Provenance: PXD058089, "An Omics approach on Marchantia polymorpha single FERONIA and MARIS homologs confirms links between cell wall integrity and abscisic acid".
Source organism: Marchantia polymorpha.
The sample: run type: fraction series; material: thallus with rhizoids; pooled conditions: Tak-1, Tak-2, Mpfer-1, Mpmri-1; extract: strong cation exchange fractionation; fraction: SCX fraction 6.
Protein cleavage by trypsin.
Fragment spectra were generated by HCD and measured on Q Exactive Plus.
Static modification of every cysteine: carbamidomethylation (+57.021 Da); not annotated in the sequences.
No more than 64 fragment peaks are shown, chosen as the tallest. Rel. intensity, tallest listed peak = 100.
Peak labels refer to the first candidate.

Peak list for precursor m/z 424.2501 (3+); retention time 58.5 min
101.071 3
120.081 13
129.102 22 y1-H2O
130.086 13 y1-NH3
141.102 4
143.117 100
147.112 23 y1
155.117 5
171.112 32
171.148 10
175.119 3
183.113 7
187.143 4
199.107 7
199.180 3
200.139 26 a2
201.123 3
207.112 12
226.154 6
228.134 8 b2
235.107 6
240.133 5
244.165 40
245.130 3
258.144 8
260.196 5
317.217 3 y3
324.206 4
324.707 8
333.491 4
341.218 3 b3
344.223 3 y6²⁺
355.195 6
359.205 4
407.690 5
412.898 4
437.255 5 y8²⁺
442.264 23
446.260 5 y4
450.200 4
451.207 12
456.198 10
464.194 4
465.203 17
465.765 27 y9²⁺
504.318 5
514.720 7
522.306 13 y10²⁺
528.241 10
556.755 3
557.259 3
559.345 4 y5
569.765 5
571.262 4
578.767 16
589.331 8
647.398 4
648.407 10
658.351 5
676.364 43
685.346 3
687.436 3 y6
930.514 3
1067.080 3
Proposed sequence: NLLGADKIEAVK (99%)
Modified residues: none; Formula: C56H99N15O18; Monoisotopic mass: 1269.7293 Da; Mass error: -0.6 ppm; From protein: Endoplasmin homolog (AXG93_4324s1130, A0A176VZX9); Protein positions: 658-669; Stretches of unproven order: N1-L2, A5-D6, A10-V11
Likely also present: GLSFPTPK, 2+, precursor 423.74. Ions: b2 171.112; y2 244.165; b3 258.144; y4 442.264; y5 589.331; y6 676.364